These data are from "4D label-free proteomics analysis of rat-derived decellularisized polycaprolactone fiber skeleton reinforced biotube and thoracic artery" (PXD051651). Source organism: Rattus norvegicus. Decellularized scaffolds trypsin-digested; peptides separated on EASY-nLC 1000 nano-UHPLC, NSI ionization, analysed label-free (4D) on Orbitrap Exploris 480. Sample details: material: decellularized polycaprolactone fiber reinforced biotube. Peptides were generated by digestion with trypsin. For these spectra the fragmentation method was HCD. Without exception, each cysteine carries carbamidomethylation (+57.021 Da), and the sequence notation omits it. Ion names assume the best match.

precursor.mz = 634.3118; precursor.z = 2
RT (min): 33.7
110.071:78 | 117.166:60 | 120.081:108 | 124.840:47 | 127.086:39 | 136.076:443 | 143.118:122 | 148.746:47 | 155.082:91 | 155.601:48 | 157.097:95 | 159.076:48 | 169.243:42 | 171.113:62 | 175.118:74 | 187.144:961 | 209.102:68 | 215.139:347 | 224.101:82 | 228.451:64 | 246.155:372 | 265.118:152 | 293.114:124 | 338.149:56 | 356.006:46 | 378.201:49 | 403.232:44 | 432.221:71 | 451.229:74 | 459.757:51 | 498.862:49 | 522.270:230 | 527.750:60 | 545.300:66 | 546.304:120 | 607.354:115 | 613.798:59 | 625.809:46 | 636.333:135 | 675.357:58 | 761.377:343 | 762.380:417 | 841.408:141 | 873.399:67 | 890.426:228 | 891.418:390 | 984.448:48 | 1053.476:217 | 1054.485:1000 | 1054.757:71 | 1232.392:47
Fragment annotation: 175.12 is y1 +R, 246.16 is y2 +A, 432.22 is y4 +AD, 545.30 is y5 +L, 761.38 is y7 +SE, 890.43 is y8 +E, 1053.48 is y9 +Y, 215.14 is b2 +TL, 378.20 is b3 +Y, 873.40 is y8-NH3, 187.14 is a2, 625.81 is parent-NH3++, 265.12 is internal YE-CO, 293.11 is internal YE, 136.08 is imm Y
Proposed sequence: TLYESELADAR - confident
Elemental formula: C54H86N14O21
Mass error: -0.1 ppm
Bond coverage: 7 of 10
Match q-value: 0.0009
Protein match: Lamin B2 (Lmnb2, D3ZLC1)
Residues: 90-100
Species: Rattus norvegicus
Observed mass: 1266.609 Da